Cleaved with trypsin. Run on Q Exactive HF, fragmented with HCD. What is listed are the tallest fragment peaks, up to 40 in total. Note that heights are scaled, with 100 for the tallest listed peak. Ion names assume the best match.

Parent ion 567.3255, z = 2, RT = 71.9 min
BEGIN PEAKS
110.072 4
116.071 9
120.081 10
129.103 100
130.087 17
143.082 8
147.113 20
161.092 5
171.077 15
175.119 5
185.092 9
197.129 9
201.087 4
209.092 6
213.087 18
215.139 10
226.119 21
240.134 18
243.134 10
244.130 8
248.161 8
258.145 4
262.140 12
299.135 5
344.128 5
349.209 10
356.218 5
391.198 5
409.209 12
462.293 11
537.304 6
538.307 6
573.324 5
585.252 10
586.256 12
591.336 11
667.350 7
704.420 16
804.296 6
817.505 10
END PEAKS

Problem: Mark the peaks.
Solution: 129.103 (y1-H2O), 147.113 (y1), 130.087 (y1-NH3), 704.420 (y6), 171.077 (b2-H2O), 591.336 (y5), 462.293 (y4), 817.505 (y7), 349.209 (y3), 248.161 (y2), 299.135 (b3-H2O), 356.218 (internal-LLE), 161.092 (a2), 573.324 (y5-H2O)

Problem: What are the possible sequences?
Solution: {"STQLLELTTK": 0.99}

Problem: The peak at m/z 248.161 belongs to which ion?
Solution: m/z 248.161 is due to y2, that is, the last 2 residues (TK), charge 1+.

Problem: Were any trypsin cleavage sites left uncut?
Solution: No, none.